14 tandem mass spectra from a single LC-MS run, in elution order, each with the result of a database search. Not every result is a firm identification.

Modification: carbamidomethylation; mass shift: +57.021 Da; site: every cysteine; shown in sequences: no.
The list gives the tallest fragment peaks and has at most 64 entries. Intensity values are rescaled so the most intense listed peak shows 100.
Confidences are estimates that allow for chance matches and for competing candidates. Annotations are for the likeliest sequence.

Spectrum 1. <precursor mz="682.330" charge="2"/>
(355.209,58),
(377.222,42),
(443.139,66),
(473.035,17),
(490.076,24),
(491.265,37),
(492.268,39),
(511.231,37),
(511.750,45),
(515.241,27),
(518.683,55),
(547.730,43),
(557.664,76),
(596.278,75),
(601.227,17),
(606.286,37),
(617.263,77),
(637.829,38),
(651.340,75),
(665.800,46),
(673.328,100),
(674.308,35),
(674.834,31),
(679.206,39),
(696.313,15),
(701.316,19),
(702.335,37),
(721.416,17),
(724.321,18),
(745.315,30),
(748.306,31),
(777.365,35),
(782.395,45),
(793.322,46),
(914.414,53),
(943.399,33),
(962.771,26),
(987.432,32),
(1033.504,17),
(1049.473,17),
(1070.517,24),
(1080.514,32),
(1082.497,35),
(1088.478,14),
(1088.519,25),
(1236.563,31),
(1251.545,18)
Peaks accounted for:
y3	355.209
y4	515.241
y8	987.432
y9	1088.478
b3	377.222
b4	491.265
b9	1080.514
parent-H2O^2	673.328
Best hit: KFTNNMICAHK - 95%
Calculated mass: 1362.6537 Da
Bond coverage: 6 of 10

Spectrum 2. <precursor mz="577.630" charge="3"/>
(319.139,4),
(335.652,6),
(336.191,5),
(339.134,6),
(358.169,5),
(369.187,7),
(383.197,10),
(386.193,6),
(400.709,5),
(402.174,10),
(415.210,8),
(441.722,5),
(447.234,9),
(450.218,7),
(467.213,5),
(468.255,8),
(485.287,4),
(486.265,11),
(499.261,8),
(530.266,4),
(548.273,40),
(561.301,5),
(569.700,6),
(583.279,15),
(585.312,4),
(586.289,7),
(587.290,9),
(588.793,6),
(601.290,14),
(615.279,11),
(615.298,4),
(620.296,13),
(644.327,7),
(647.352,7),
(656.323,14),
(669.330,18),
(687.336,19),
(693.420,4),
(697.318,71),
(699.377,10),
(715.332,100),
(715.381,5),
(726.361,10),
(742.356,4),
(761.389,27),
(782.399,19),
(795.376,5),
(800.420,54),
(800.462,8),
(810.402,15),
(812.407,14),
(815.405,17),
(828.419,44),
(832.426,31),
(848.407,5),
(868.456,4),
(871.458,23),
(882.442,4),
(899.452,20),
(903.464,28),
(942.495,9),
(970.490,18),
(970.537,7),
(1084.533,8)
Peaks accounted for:
y3	447.234
y5	647.352
y6	761.389
y7	832.426
y8	903.464
b4	486.265
b5	601.290
b6	715.332
b6^2	358.169
b7	828.419
b8	899.452
b9	970.490
b10	1084.533
y4-H2O	530.266
y7-NH3	815.405
b4-H2O	468.255
b5-H2O	583.279
b6-H2O	697.318
b7-H2O	810.402
b8-NH3^2	441.722
a6	687.336
a7	800.420
a8	871.458
a9	942.495
int(TYH)	402.174
int(LRDN)	499.261
Best hit: ESLRDNLAANVTYHK - 99%
Calculated mass: 1729.8747 Da
Bond coverage: 8 of 14

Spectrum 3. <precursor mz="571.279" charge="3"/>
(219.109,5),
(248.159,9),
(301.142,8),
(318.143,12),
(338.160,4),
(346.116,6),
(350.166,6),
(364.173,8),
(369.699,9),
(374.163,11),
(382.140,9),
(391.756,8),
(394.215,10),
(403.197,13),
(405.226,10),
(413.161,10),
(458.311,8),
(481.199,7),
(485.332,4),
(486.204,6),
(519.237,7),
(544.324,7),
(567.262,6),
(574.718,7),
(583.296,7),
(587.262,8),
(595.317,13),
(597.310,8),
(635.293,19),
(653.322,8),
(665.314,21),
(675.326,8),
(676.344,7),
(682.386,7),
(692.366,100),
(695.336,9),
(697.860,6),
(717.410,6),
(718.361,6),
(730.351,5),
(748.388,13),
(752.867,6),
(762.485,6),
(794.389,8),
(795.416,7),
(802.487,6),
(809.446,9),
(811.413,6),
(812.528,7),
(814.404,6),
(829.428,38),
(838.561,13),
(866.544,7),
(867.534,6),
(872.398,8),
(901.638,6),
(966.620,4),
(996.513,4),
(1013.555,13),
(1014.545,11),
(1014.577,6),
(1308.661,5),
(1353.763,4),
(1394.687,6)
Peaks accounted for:
y5	595.317
y6	692.366
y7	829.428
y9	1013.555
y12	1394.687
y12^2	697.860
b3	318.143
y7-H2O	811.413
y9-NH3	996.513
int(SYM)	382.140
Best hit: M[Oxidation]AVSYMLAHPYGVTR - 80% / MAVSYM[Oxidation]LAHPYGVTR - 5%

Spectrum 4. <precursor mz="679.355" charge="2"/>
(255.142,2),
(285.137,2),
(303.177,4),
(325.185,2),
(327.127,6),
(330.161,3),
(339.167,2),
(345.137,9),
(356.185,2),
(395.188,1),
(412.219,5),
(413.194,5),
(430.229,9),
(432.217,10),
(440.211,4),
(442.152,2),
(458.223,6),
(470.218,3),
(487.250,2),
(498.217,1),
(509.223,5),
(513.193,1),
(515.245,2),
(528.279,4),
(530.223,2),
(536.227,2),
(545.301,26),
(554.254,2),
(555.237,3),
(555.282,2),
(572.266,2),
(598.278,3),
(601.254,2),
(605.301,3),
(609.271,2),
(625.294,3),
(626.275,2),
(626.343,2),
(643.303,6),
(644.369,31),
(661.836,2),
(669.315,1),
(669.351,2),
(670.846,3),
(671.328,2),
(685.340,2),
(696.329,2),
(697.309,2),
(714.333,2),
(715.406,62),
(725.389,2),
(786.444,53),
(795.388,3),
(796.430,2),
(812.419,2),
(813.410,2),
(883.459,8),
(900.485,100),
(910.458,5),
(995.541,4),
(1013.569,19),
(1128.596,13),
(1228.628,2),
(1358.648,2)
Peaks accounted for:
y3	303.177
y4	432.217
y5	545.301
y6	644.369
y7	715.406
y8	786.444
y9	900.485
y10	1013.569
y11	1128.596
b4	345.137
b5	458.223
b6	572.266
b7	643.303
b8	714.333
b9	813.410
y5-NH3	528.279
y9-NH3	883.459
b4-H2O	327.127
b5-H2O	440.211
b6-H2O	554.254
b6-NH3	555.237
b7-H2O	625.294
b7-NH3	626.275
b8-H2O	696.329
b8-NH3	697.309
b9-H2O	795.388
a5	430.229
parent-NH3^2	670.846
Best hit: GATDINAAVLEGAR - 99%
Calculated mass: 1356.6997 Da
Bond coverage: 9 of 13

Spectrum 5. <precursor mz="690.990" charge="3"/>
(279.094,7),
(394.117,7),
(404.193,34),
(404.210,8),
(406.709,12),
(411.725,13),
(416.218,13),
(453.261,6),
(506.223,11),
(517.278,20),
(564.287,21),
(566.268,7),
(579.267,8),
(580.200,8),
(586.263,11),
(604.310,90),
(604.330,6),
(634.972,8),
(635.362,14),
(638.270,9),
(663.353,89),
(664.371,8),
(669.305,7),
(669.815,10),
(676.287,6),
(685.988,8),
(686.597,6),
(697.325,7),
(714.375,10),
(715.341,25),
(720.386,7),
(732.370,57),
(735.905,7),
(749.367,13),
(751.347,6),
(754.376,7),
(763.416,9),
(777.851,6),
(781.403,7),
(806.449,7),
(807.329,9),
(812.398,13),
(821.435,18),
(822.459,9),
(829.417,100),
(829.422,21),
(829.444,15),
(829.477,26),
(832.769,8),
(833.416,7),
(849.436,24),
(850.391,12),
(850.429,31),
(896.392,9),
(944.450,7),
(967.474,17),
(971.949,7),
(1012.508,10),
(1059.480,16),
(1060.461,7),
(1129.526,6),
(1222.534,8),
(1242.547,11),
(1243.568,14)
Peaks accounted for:
y3	404.193
y4	517.278
y5	604.310
y6	732.370
y7	829.422
y8	944.450
y9	1059.480
y10	1222.534
b5	564.287
b6	663.353
b7	849.436
b8	1012.508
b10	1242.547
b13^2	777.851
y6-NH3	715.341
y7-NH3	812.398
b7-H2O^2	416.218
a6	635.362
a7	821.435
int(WYDD)	580.200
int(PQSIC)	586.263
Best hit: GQIHQVWYDDPQSICPK - 99%
Calculated mass: 2069.9629 Da
Bond coverage: 10 of 16

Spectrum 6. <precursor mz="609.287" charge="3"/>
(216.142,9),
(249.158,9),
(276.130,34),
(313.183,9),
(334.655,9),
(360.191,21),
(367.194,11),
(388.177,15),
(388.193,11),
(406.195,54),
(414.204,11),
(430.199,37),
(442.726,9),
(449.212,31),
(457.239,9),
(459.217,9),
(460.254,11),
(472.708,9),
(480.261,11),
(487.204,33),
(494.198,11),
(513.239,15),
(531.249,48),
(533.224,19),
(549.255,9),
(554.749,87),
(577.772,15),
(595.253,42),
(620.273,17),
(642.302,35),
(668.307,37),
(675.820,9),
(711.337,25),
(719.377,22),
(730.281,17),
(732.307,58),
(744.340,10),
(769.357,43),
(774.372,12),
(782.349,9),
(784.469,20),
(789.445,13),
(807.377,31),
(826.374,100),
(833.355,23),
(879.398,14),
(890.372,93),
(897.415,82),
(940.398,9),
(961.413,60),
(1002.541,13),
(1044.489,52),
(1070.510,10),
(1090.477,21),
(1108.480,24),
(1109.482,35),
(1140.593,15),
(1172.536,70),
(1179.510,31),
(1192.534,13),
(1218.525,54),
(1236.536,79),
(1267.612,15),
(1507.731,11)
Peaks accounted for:
y4	494.198
y5	595.253
y6	732.307
y7	833.355
y8	890.372
y9	961.413
y10	1108.480
y10^2	554.749
y11	1179.510
y12	1236.536
b3	406.195
b16^2	826.374
y5-CH4SO	531.249
y6-CH4SO	668.307
y7-CH4SO	769.357
y9-CH4SO	897.415
y10-CH4SO	1044.489
y10-H2O	1090.477
y12-CH4SO	1172.536
y12-H2O	1218.525
b3-H2O	388.193
b4-H2O	459.217
Best hit: ELYALGAFAGTHTM[Oxidation]DGR - 99%
Calculated mass: 1824.8465 Da
Bond coverage: 11 of 16

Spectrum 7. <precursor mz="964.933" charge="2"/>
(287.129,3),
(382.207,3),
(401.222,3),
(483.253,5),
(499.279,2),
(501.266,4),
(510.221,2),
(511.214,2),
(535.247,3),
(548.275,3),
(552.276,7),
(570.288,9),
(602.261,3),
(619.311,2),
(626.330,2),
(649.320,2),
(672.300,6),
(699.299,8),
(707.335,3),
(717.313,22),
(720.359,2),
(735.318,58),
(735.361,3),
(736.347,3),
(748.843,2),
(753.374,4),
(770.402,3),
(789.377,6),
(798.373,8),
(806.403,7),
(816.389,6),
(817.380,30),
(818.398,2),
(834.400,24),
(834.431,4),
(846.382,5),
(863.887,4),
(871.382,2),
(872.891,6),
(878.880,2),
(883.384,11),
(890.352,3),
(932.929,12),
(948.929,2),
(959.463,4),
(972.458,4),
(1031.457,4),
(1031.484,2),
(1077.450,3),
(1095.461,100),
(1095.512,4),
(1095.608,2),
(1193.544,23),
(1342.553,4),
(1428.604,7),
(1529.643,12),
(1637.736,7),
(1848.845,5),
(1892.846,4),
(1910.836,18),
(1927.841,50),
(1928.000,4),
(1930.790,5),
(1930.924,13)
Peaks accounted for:
y4	510.221
y7	883.384
y9	1095.461
y12	1428.604
y13	1529.643
b5	501.266
b8	834.400
b11	1193.544
y9-H2O	1077.450
b4-H2O	382.207
b5-H2O	483.253
b6-H2O	570.288
b8-CH4SO	770.402
b8-H2O	816.389
b8-NH3	817.380
a8	806.403
parent-CH4SO^2	932.929
Best hit: ANTLTSM[Oxidation]VPDFPESM[Oxidation]EK - 90%
Calculated mass: 1927.8543 Da
Bond coverage: 6 of 16

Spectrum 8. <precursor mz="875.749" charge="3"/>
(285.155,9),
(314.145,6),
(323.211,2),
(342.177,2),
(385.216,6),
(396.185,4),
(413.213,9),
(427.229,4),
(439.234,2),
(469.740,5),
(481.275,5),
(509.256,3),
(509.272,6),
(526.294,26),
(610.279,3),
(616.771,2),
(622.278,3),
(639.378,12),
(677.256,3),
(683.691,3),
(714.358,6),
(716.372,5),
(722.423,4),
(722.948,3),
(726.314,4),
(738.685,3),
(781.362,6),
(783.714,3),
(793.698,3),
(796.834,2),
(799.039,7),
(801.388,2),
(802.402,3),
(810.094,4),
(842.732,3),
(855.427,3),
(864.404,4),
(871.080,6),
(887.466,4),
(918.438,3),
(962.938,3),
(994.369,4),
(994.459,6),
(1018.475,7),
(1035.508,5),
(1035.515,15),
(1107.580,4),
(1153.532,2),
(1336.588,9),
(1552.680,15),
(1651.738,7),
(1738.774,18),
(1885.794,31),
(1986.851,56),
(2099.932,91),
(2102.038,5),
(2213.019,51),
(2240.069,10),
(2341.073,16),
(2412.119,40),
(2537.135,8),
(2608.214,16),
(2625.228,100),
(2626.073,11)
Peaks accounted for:
y6	714.358
y7	801.388
y8^2	469.740
y9	1035.515
y12	1336.588
y13^2	726.314
y14	1552.680
y15	1651.738
y16	1738.774
y17	1885.794
y18	1986.851
y19	2099.932
y20	2213.019
y21	2341.073
y22	2412.119
b3	285.155
b4	413.213
b5	526.294
b6	639.378
b8	887.466
y9-NH3	1018.475
y9-H2O^2	509.256
b4-NH3	396.185
b5-NH3	509.272
b7-H2O	722.423
a4	385.216
parent	2625.228
int(NAQ)	314.145
int(NAQI)	427.229
Best hit: VNAQILTM[Oxidation]SVTDGDEPHSPAWNAR - 99%
Calculated mass: 2624.2289 Da
Bond coverage: 15 of 23

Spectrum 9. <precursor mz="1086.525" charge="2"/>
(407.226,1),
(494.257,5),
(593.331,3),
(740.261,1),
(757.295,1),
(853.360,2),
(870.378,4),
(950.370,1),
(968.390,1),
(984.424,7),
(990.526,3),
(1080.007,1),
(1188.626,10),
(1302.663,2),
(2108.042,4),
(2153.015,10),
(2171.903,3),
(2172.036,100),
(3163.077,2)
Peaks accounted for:
y3	407.226
y4	494.257
y5	593.331
y9	990.526
y11	1188.626
y12	1302.663
b6	757.295
b7	870.378
b8	984.424
b6-NH3	740.261
b7-NH3	853.360
parent	2172.036
Best hit: FSM[Oxidation]FNNLNPTPNSVVSLM[Oxidation]K - 90%
Calculated mass: 2171.0391 Da
Bond coverage: 7 of 18

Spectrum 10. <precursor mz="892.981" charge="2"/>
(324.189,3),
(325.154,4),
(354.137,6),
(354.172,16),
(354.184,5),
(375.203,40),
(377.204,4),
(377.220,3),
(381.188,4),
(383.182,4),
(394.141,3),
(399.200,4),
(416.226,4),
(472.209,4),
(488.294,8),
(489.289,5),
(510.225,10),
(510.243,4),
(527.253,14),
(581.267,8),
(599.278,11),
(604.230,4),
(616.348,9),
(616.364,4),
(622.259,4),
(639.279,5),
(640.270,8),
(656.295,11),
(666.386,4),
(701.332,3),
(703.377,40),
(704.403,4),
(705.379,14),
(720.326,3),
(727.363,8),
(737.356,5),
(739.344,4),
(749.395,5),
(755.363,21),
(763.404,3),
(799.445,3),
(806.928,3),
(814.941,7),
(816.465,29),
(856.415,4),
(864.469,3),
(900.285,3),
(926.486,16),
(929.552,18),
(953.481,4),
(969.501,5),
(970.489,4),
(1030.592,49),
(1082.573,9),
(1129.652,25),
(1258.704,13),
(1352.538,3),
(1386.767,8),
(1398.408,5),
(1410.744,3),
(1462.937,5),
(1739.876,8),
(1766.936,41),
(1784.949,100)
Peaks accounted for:
y3	375.203
y4	488.294
y5	616.348
y6	703.377
y7	816.465
y8	929.552
y9	1030.592
y10	1129.652
y11	1258.704
y12	1386.767
y15^2	814.941
y16^2	864.469
b5	399.200
b6	527.253
b7	656.295
b8	755.363
b9	856.415
b10	969.501
b11	1082.573
b14	1410.744
y7-NH3	799.445
y13-NH3^2	749.395
b5-H2O	381.188
b6-NH3	510.225
b7-NH3	639.279
b8-H2O	737.356
parent	1784.949
Best hit: GVGGQQEVTLISQIPMK - 99%
Calculated mass: 1783.9502 Da
Bond coverage: 12 of 16

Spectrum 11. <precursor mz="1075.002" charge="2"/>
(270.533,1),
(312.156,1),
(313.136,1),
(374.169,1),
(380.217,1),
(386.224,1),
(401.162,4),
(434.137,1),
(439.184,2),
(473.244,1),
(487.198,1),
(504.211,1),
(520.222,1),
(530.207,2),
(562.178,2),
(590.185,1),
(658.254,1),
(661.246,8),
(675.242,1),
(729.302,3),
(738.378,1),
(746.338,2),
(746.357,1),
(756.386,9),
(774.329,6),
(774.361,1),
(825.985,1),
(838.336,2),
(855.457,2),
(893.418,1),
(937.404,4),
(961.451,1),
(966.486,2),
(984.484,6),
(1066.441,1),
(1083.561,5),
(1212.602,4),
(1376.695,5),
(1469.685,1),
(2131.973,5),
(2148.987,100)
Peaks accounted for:
y6	756.386
y7	855.457
y8	984.484
y9	1083.561
y10	1212.602
b4	401.162
b6	661.246
b7	774.329
b8	937.404
b9	1066.441
y6-H2O	738.378
y8-H2O	966.486
a7	746.338
parent	2148.987
int(MEI)	374.169
int(EVEE)	487.198
Best hit: VEGDMEIYEVEVEELHTK - 90%
Calculated mass: 2147.9933 Da
Bond coverage: 8 of 17

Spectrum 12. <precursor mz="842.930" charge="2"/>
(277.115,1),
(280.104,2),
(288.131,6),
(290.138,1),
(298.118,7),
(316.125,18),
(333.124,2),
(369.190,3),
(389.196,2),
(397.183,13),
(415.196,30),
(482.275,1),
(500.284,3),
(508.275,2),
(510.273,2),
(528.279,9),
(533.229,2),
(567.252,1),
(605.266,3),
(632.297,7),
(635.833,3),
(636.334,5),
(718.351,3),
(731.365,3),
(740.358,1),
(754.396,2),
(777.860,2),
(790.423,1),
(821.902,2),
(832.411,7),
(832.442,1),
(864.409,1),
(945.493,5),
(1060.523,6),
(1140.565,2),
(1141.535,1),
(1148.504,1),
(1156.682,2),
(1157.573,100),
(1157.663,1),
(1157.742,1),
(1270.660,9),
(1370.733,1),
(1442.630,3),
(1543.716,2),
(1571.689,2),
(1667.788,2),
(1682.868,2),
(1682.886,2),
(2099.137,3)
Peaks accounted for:
y4	533.229
y5	632.297
y6	731.365
y7	832.411
y8	945.493
y9	1060.523
y10	1157.573
y11	1270.660
y11^2	635.833
b2	316.125
b3	415.196
b4	528.279
b6	740.358
b2-H2O	298.118
b3-H2O	397.183
b4-H2O	510.273
a2	288.131
a4	500.284
y11^2+i	636.334
Best hit: EWVIPDLTVVENDR - 99%
Calculated mass: 1683.8468 Da
Bond coverage: 9 of 13

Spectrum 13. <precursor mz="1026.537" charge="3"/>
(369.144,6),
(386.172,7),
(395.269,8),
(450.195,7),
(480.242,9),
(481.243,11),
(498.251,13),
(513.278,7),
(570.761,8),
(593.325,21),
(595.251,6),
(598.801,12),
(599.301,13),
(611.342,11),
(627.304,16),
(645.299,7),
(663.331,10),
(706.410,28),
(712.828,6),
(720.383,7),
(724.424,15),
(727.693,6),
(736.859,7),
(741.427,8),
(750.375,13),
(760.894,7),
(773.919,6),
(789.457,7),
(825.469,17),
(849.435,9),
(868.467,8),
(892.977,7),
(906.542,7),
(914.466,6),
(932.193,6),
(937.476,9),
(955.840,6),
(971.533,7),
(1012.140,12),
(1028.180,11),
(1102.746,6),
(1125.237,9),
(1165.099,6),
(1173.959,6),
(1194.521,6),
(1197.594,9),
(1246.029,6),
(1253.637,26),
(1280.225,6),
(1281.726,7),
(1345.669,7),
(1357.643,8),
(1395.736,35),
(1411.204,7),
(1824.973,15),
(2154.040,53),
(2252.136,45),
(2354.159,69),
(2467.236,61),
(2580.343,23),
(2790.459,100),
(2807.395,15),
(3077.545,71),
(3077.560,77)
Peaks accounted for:
y7	750.375
y8	849.435
y11^2	598.801
y12	1253.637
y12^2	627.304
y21	2154.040
y23	2354.159
y24	2467.236
y25	2580.343
y27	2790.459
y27^2	1395.736
b5	498.251
b6	611.342
b7	724.424
b8	825.469
b18	1824.973
b5-H2O	480.242
b6-H2O	593.325
b7-H2O	706.410
b9-H2O	906.542
b17-H2O^2	868.467
parent	3077.560
y11^2+i	599.301
Best hit: ESAPLLLTVIDKDGPGFAGPYSVSLQGMSK - 90%
Calculated mass: 3076.5791 Da
Bond coverage: 10 of 29

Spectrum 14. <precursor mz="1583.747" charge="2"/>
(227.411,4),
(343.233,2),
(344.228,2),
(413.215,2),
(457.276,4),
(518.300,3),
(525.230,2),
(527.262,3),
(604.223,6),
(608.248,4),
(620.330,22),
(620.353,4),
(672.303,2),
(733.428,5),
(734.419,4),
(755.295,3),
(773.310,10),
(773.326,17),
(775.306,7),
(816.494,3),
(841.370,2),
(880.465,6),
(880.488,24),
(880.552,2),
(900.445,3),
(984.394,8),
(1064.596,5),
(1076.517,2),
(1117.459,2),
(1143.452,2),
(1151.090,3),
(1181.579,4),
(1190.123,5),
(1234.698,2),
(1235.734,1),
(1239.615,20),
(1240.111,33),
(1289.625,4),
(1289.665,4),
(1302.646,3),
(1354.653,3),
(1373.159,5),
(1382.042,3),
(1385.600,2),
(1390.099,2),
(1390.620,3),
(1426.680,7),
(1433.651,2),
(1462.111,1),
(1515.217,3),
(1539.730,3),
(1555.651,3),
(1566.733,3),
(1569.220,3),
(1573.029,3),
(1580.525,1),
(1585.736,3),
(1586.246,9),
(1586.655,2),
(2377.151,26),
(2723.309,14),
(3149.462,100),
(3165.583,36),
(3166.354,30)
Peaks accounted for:
y3	343.233
y4	457.276
y5	620.330
y6	733.428
y7	880.488
y9	1064.596
y11	1234.698
y22	2377.151
y23^2	1239.615
b8-NH3	773.310
b10-NH3	984.394
y23^2+i	1240.111
Best hit: QGMGSEVTPNPDSSNSQSEGLAIFIYNVPK - 90%
Calculated mass: 3165.4925 Da
Bond coverage: 9 of 29

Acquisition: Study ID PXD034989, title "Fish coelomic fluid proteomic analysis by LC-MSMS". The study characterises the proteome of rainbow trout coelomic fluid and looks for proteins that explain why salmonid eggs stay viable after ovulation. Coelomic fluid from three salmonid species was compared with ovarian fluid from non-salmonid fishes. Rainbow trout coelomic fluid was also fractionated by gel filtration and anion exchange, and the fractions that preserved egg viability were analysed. Protease: trypsin. Instrument used: timsTOF Pro.